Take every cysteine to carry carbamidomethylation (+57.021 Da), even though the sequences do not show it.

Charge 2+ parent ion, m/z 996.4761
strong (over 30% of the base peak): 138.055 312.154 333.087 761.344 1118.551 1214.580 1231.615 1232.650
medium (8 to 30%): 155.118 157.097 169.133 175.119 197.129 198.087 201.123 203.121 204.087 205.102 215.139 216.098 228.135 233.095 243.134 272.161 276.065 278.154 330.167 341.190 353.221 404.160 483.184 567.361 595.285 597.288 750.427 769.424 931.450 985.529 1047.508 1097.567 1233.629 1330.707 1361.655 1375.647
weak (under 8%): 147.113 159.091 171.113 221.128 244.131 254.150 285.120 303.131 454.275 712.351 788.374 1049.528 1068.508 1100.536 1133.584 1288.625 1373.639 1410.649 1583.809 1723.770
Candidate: QSSQSIFPWGLPSNDNSK 0.90
Monoisotopic mass: 1990.9385 Da; Explained intensity: 28%; Backbone bonds with an ion: 7 of 17; Protein's organism: Dreissena polymorpha; Residues the ladder does not order: Q1-S2, Q4-I6, P8-W9, G10-L11, P12-S17
Ion assignments: 147.113: y1 | 159.091: imm. W | 198.087: b2-H2O | 216.098: b2 | 285.120: b3-H2O | 303.131: b3 | 761.344: y7 | 931.450: y9 | 1214.580: y11 | 1231.615: b11 | 1361.655: y12

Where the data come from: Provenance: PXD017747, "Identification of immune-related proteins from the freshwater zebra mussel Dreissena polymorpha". Source species: Dreissena polymorpha. The digest was prepared with trypsin. Instrument = Q Exactive HF.